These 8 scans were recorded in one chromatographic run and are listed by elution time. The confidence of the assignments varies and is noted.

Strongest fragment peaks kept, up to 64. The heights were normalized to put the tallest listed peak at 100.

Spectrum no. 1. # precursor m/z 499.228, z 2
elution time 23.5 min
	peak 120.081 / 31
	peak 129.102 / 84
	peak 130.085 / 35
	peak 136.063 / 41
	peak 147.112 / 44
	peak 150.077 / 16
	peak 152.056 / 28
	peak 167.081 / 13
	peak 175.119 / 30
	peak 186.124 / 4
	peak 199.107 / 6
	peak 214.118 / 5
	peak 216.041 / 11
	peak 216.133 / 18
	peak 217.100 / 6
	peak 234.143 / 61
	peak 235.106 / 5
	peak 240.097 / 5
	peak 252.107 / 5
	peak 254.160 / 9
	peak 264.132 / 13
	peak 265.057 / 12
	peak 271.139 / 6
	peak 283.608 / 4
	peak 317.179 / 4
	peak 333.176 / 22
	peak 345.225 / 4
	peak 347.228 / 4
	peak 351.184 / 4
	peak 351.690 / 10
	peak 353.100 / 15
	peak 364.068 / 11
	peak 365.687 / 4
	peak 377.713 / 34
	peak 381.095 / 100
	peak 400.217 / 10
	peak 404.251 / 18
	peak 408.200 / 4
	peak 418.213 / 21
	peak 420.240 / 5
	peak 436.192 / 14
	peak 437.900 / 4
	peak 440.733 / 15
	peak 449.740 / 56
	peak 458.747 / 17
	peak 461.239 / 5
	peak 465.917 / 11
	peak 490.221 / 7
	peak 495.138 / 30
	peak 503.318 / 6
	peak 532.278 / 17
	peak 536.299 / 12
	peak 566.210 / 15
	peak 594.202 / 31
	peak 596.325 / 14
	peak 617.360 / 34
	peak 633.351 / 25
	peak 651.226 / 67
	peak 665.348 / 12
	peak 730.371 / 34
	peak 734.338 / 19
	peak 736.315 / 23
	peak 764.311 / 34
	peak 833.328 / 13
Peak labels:
| m/z | ion |
|---|---|
| 381.10 | b2 |
| 129.10 | y1-H2O |
| 651.23 | b5 |
| 234.14 | y2 |
| 147.11 | y1 |
| 130.09 | y1-NH3 |
| 377.71 | y7^2+ |
| 764.31 | b6 |
| 617.36 | y6 |
| 594.20 | b4 |
| 495.14 | b3 |
| 736.32 | a6 |
| 216.13 | y2-H2O |
| 404.25 | y4 |
| 353.10 | a2 |
| 566.21 | a4 |
| 833.33 | b7-H2O |
| 216.04 | a1 |
| 490.22 | parent-H2O^2+ |
| 503.32 | y5 |
| 271.14 | int(NVG) |
| 214.12 | int(NV) |
| 252.11 | int(HN) |
| 347.23 | y3 |
| 408.20 | int(HNVG) |
| 186.12 | int(NV-CO) |
Plausible peptides:
#1 Y(+79.97)HNVGLSK 0.99
Mods: phosphorylation on Y1 | Formula: C41H65N12O15P | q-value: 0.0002

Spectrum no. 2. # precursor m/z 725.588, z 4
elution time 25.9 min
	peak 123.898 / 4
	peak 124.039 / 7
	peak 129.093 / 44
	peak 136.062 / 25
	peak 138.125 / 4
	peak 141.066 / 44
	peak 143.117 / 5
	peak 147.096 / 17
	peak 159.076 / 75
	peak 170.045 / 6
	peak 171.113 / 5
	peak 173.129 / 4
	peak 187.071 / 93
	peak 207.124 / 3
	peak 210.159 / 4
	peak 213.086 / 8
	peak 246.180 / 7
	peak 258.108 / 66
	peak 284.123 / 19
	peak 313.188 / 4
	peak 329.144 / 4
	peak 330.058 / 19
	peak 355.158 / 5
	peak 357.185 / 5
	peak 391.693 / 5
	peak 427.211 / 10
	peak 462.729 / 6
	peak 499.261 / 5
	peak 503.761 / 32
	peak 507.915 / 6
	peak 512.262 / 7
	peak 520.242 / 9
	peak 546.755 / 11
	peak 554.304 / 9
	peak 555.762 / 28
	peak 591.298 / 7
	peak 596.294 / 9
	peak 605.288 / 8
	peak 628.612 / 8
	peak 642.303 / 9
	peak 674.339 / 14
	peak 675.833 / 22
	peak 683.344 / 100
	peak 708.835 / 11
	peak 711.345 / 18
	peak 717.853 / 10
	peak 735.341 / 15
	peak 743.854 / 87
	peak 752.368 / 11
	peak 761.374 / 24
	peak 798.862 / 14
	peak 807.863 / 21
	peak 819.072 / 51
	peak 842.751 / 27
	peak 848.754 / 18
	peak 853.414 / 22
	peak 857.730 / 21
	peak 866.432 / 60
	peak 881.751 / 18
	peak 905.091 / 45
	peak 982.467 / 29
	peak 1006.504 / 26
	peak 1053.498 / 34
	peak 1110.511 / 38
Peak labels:
| m/z | ion |
|---|---|
| 683.34 | y6 |
| 187.07 | b2 |
| 159.08 | a2 |
| 258.11 | b3 |
| 905.09 | y27^3+ |
| 1110.51 | b12 |
| 1053.50 | y10 |
| 982.47 | y9 |
| 555.76 | b12^2+ |
| 761.37 | y15-H3PO4^2+ |
| 857.73 | y25^3+ |
| 284.12 | int(PGE) |
| 674.34 | y13-H3PO4^2+ |
| 546.76 | b12-H2O^2+ |
| 717.85 | y14-H3PO4^2+ |
| 520.24 | b11^2+ |
| 554.30 | y5 |
| 596.29 | b13-H2O^2+ |
| 605.29 | b13^2+ |
| 246.18 | y2 |
| 591.30 | y11^2+ |
| 357.19 | int(AER) |
| 143.12 | int(AV-CO) |
| 391.69 | b8^2+ |
| 355.16 | int(PGEA) |
| 171.11 | int(AV) |
| 313.19 | int(AAVA) |
| 329.14 | b4 |
Plausible peptides:
#1 GEAAAERPGEAAVASSPS(+79.97)KANGQENGHVK 0.75
#2 GEAAAERPGEAAVASS(+79.97)PSKANGQENGHVK 0.25

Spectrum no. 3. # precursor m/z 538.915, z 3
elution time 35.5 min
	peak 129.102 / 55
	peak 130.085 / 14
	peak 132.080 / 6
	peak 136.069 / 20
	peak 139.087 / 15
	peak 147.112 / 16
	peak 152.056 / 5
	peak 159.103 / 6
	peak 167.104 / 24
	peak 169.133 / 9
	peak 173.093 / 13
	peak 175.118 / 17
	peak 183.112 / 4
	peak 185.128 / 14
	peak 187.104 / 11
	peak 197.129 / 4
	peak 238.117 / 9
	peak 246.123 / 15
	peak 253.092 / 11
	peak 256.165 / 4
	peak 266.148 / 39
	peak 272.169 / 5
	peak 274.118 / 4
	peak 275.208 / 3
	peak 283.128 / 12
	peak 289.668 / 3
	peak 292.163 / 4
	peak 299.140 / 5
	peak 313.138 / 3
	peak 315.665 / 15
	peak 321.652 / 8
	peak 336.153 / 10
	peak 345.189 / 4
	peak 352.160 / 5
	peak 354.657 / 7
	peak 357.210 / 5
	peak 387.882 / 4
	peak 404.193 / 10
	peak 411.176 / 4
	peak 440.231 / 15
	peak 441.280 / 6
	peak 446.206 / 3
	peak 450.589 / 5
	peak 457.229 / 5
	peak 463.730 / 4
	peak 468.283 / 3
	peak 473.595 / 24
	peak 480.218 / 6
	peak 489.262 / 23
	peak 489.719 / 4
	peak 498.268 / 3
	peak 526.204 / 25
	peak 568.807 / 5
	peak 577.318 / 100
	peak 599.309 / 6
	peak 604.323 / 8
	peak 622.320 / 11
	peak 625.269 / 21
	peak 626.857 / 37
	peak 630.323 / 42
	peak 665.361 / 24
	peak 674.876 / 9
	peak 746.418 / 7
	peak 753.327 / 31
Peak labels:
| m/z | ion |
|---|---|
| 129.10 | y1-H2O |
| 753.33 | b6 |
| 526.20 | b4 |
| 665.36 | y6-H3PO4 |
| 625.27 | b5 |
| 147.11 | y1 |
| 246.12 | a2 |
| 130.09 | y1-NH3 |
| 622.32 | y11-H3PO4^2+ |
| 480.22 | int(HDVQ) |
| 352.16 | int(HDV) |
| 274.12 | b2 |
| 411.18 | b3 |
| 313.14 | b5^2+ |
| 275.21 | y2 |
| 289.67 | y5-H3PO4^2+ |
Plausible peptides:
#1 SWHDVQVSS(+79.97)AYKK 0.75
#2 SWHDVQVS(+79.97)SAYKK 0.20

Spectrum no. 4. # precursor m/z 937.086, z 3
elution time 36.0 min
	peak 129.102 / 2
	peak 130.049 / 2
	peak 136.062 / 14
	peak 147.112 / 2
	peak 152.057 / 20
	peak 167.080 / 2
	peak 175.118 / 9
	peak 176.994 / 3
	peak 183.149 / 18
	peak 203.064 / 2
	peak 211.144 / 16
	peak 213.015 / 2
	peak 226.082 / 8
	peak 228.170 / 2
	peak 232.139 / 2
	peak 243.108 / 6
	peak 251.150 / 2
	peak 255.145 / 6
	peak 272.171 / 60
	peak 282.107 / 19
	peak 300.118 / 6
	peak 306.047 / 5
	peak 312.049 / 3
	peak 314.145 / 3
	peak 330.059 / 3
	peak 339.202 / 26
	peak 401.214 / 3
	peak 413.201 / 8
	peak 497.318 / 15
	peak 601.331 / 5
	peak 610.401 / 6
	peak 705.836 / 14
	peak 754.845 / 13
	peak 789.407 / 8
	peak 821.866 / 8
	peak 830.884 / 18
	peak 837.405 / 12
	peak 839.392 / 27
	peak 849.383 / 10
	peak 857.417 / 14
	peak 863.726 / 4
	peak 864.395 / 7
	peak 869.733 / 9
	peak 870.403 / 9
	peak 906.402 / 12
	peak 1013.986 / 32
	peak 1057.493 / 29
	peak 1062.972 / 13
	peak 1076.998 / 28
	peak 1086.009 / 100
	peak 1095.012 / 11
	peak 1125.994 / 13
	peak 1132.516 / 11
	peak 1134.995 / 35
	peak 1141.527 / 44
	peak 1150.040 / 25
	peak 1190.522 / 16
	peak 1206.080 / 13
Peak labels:
| m/z | ion |
|---|---|
| 1086.01 | y21-H3PO4^2+ |
| 272.17 | y2 |
| 1135.00 | y21^2+ |
| 1013.99 | y19-H3PO4^2+ |
| 1057.49 | y20-H3PO4^2+ |
| 339.20 | int(PLQ) |
| 1150.04 | y22-H3PO4^2+ |
| 282.11 | b3-H2O |
| 183.15 | int(PL-CO) |
| 1190.52 | y22-NH3^2+ |
| 211.14 | int(PL) |
| 857.42 | y16-H3PO4^2+ |
| 1062.97 | y19^2+ |
| 1125.99 | y21-H2O^2+ |
| 906.40 | y16^2+ |
| 849.38 | y15^2+ |
| 175.12 | y1 |
| 869.73 | y24^3+ |
| 870.40 | b9 |
| 789.41 | y7 |
| 413.20 | b4 |
| 300.12 | b3 |
| 243.11 | int(QN) |
| 255.15 | y2-NH3 |
| 601.33 | y5 |
| 401.21 | y3 |
| 314.15 | int(GQQ) |
| 203.06 | b2 |
Plausible peptides:
#1 DSPLQGSGQQNSQAGQRNS(+79.97)TSSIEPR 0.55
#2 DSPLQGSGQQNS(+79.97)QAGQRNSTSSIEPR 0.40

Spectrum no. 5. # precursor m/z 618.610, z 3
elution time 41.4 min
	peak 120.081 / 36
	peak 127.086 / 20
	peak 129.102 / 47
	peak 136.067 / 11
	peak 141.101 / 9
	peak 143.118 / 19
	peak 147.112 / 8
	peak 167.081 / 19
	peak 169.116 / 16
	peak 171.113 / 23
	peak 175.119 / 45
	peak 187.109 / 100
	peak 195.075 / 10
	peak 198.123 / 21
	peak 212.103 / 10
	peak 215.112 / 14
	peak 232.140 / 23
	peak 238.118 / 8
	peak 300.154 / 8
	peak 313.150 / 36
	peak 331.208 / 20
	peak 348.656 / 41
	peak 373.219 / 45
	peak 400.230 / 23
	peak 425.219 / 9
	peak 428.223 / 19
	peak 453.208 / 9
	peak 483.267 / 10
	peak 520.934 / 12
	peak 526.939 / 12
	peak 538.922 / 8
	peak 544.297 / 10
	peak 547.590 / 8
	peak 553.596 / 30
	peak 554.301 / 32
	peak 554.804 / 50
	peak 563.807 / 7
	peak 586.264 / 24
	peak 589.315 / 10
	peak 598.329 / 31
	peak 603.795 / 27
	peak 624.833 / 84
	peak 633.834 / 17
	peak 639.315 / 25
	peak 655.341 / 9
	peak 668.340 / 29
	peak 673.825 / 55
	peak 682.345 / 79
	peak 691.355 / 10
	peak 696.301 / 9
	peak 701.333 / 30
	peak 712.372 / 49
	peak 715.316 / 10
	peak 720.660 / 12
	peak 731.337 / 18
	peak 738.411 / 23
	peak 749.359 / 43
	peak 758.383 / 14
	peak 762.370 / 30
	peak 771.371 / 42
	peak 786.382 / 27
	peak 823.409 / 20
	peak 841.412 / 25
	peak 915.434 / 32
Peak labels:
| m/z | ion |
|---|---|
| 187.11 | a2 |
| 712.37 | y8-H3PO4 |
| 175.12 | y1 |
| 771.37 | y15-H3PO4^2+ |
| 348.66 | y6^2+ |
| 120.08 | imm F |
| 313.15 | int(GGPT) |
| 915.43 | b8 |
| 598.33 | y6-H3PO4 |
| 786.38 | b7 |
| 841.41 | y9-H3PO4 |
| 639.32 | b6 |
| 232.14 | y2 |
| 400.23 | y4-H3PO4 |
| 331.21 | y3 |
| 428.22 | b4 |
| 215.11 | y2-NH3 |
| 212.10 | int(GGP) |
| 696.30 | y6 |
| 655.34 | y7-H3PO4 |
Plausible peptides:
#1 DVGRPNFEEGGPTS(+79.97)VGR 0.90
#2 DVGRPNFEEGGPT(+79.97)SVGR 0.05
Mods: phosphorylation on S14 | Formula: C74H117N24O30P

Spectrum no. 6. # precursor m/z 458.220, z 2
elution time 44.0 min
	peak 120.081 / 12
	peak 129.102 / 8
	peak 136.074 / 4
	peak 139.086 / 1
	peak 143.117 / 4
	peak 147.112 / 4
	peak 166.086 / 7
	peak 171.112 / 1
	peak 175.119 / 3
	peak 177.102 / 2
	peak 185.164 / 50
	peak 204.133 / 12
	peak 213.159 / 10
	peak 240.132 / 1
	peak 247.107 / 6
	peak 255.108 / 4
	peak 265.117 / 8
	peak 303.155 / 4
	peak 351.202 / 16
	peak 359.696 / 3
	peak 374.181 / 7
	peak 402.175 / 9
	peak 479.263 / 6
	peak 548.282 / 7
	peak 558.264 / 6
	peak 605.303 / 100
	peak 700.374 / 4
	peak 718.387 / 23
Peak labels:
| m/z | ion |
|---|---|
| 605.30 | y7-H3PO4 |
| 185.16 | a2 |
| 718.39 | y8-H3PO4 |
| 351.20 | y3 |
| 204.13 | y2 |
| 120.08 | imm F |
| 213.16 | b2 |
| 129.10 | y1-H2O |
| 548.28 | y6-H3PO4 |
| 479.26 | y5 |
| 303.16 | y7-H3PO4^2+ |
| 143.12 | int(LG-CO) |
| 147.11 | y1 |
| 359.70 | y8-H3PO4^2+ |
| 171.11 | int(LG) |
| 240.13 | y5^2+ |
Plausible peptides:
#1 VLGS(+79.97)GAFGK 0.99
Mods: phosphorylation on S4 | Formula: C38H63N10O14P | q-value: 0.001

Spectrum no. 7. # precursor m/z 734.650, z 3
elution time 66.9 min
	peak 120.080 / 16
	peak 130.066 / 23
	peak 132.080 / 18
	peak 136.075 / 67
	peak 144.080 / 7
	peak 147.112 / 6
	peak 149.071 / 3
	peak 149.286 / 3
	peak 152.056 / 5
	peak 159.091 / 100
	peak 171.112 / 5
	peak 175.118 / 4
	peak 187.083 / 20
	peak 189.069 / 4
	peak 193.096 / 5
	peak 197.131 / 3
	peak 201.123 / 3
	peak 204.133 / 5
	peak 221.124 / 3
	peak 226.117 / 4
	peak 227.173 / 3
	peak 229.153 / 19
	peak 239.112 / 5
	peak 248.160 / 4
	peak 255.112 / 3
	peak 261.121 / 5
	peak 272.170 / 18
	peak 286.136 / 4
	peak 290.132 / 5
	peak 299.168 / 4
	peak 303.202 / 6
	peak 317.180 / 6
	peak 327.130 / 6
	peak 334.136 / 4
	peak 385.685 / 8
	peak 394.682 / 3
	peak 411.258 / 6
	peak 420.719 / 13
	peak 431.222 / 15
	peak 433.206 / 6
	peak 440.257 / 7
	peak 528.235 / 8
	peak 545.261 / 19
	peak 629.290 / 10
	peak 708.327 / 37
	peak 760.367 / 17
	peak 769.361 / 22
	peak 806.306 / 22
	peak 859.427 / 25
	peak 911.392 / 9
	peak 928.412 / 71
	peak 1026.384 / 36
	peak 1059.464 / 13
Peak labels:
| m/z | ion |
|---|---|
| 159.09 | imm W |
| 928.41 | y8-H3PO4 |
| 136.08 | imm Y |
| 708.33 | y6-H3PO4 |
| 1026.38 | y8 |
| 859.43 | b9 |
| 806.31 | y6 |
| 545.26 | y5-H3PO4 |
| 760.37 | b8 |
| 120.08 | imm F |
| 431.22 | y4-H3PO4 |
| 1059.46 | y9-H3PO4 |
| 317.18 | y3-H3PO4 |
| 327.13 | int(YY) |
| 147.11 | y1 |
| 433.21 | int(FGEV) |
| 171.11 | b2 |
| 248.16 | y2 |
| 334.14 | int(FGE) |
| 299.17 | b4 |
| 189.07 | int(MG) |
| 286.14 | int(GEV) |
Plausible peptides:
#1 LGAGQFGEVWMGYYNNS(+79.97)TK 0.95
Mods: phosphorylation on S17 | Formula: C96H137N24O32PS

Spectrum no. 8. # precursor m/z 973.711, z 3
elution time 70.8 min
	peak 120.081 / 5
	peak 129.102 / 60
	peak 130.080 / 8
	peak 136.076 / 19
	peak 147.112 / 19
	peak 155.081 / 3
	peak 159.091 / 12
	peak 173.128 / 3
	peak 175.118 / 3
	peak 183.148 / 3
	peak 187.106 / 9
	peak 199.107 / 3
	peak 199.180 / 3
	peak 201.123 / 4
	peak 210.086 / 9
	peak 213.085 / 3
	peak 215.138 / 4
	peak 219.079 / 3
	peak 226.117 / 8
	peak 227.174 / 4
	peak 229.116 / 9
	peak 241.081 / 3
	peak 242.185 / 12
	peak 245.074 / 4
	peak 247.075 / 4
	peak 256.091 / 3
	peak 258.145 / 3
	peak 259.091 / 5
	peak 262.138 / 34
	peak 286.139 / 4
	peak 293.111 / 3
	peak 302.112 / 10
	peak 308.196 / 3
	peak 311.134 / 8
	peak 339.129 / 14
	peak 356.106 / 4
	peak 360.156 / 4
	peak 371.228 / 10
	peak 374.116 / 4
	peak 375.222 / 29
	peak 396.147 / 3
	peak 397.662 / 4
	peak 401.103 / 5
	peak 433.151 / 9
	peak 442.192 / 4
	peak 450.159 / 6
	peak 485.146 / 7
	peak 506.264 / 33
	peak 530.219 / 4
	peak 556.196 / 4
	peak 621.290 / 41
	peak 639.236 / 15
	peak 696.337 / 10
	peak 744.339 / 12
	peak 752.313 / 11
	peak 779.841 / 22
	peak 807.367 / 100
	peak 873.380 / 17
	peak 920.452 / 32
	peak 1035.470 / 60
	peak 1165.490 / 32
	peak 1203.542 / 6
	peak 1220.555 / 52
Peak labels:
| m/z | ion |
|---|---|
| 807.37 | y6 |
| 129.10 | y1-H2O |
| 1035.47 | y8 |
| 1220.56 | y10 |
| 621.29 | y5 |
| 262.14 | y2 |
| 506.26 | y4 |
| 1165.49 | b9 |
| 920.45 | y7 |
| 375.22 | y3 |
| 136.08 | imm Y |
| 147.11 | y1 |
| 873.38 | b7 |
| 242.19 | b2 |
| 159.09 | imm W |
| 744.34 | b6 |
| 302.11 | int(WD) |
| 371.23 | b3 |
| 433.15 | int(WDM) |
| 229.12 | int(DI) |
| 1203.54 | y10-NH3 |
| 259.09 | int(EE) |
| 530.22 | int(DIWD) |
| 201.12 | int(DI-CO) |
| 247.08 | int(DM) |
| 356.11 | int(EED-H2O) |
| 360.16 | int(DML) |
| 245.07 | int(ED) |
| 374.12 | int(EED) |
| 293.11 | int(EY) |
| 241.08 | int(EE-H2O) |
| 258.15 | int(KE) |
| 219.08 | int(DM-CO) |
Plausible peptides:
#1 LKEEEDEYET(+79.97)S(+79.97)GEGQDIWDMLDK 0.80
#2 LKEEEDEY(+79.97)ETS(+79.97)GEGQDIWDMLDK 0.10
#3 LKEEEDEY(+79.97)ET(+79.97)SGEGQDIWDMLDK 0.05

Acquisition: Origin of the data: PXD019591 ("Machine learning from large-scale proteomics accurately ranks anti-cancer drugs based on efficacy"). The biological material was derived from Homo sapiens. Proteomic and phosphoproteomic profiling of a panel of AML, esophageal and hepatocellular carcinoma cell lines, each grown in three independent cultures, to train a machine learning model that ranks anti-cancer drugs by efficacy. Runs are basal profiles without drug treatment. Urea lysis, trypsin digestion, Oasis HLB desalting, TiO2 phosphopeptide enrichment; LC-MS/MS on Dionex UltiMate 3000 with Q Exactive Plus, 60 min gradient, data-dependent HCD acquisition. Cleavage enzyme: trypsin. The experiment used Q Exactive Plus as its mass spectrometer.